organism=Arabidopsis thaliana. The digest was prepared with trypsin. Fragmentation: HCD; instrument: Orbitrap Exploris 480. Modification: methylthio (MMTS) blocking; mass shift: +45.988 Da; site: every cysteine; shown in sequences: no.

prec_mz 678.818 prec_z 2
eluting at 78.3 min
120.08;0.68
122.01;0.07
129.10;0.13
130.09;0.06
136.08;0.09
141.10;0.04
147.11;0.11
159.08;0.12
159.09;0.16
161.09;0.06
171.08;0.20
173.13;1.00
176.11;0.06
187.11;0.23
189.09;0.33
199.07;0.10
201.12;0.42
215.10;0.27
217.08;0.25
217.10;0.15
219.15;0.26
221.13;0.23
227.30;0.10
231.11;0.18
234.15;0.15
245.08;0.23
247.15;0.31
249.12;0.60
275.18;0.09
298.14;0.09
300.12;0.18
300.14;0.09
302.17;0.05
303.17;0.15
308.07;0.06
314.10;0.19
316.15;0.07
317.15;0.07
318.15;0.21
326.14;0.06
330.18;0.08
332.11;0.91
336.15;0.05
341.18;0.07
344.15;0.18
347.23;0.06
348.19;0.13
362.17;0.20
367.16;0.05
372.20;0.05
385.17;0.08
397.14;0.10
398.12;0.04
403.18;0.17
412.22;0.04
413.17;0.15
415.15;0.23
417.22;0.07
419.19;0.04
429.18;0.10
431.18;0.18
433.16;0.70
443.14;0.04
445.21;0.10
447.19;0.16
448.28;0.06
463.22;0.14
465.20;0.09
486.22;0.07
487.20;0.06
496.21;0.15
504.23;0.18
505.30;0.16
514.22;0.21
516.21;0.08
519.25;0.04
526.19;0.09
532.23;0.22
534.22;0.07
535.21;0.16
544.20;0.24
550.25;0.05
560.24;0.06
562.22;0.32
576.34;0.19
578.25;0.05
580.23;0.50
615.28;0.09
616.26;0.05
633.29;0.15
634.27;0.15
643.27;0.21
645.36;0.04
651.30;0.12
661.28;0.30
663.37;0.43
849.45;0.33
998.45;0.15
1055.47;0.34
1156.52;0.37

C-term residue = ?
Residue: lysine (K).

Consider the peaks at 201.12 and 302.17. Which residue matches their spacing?
The interval measures 101.05 and matches threonine (T), residue mass 101.05.

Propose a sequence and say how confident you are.
SLTGCWSAGTISK
Estimated confidence: confident, 99%
Close rivals: none close

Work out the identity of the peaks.
147.11 -> y1, 234.15 -> y2, 347.23 -> y3, 448.28 -> y4, 505.30 -> y5, 576.34 -> y6, 663.37 -> y7, 849.45 -> y8, 998.45 -> y9, 1055.47 -> y10, 1156.52 -> y11, 201.12 -> b2, 302.17 -> b3, 129.10 -> y1-18, 130.09 -> y1-17, 645.36 -> y7-18, 341.18 -> b4-18, 173.13 -> a2, 308.07 -> int TGC, 317.15 -> int SAGT, 159.09 -> imm W

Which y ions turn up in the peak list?
y1, y2, y3, y4, y5, y6, y7, y8, y9, y10 and y11.